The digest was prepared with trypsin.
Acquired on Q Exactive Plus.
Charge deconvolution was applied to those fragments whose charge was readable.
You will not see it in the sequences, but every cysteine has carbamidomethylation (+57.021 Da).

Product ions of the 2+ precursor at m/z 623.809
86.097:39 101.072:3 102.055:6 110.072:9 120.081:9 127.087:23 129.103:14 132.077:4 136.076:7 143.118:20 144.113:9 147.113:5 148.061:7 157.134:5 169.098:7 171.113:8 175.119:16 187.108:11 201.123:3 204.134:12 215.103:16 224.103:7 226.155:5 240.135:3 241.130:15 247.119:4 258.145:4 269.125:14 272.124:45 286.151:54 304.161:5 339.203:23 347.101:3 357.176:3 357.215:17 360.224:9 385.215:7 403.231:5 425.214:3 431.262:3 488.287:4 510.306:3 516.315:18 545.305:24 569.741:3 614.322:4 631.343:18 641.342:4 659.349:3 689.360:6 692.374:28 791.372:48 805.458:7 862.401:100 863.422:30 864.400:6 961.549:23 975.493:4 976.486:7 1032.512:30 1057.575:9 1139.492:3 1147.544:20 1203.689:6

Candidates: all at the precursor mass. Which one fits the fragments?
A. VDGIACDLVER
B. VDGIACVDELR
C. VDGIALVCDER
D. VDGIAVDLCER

The answer is VDGIACDLVER, option A.

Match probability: 0.99
Fragment ions: 862.401: y7+, 286.151: y2-H2O+, 791.372: y6+, 272.124: b3+, 86.097: imm L/I, 1032.512: y9+, 1147.544: y10+, 143.118: GI-CO internal, 516.315: y4+, 631.343: y5+, 175.119: y1+, 215.103: b2+, 187.108: a2+, 171.113: GI internal, 102.055: imm E, 304.161: y2+, 403.231: y3+, 975.493: y8+, 357.176: DGIA internal, 347.101: ACD internal